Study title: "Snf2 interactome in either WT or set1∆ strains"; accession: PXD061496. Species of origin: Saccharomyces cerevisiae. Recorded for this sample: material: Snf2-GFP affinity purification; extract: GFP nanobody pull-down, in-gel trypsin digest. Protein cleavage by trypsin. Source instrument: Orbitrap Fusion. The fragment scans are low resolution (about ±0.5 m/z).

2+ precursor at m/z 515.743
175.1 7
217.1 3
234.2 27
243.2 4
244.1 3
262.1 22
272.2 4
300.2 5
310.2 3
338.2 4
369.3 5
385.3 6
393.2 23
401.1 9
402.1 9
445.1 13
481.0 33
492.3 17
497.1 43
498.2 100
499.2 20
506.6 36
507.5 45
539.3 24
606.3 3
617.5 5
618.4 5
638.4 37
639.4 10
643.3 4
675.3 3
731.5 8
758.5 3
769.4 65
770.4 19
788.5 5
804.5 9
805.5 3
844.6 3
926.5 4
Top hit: NFMVNSYR (99%)
PTMs: none | Molecular formula: C45H67N13O13S | Protein: SWI/SNF complex subunit SWI3 (SWI3, P32591) | Protein positions: 348-355 | Organism: Saccharomyces cerevisiae | Precursor neutral mass: 1029.471 Da
Peak labels:
175.1 y1
234.2 a2
262.1 b2
338.2 y2
385.3 y6++
393.2 b3
492.3 b4
506.6 precursor-H2O++
539.3 y4
606.3 b5
638.4 y5
639.4 y5 isotope
675.3 b6-H2O
769.4 y6
770.4 y6 isotope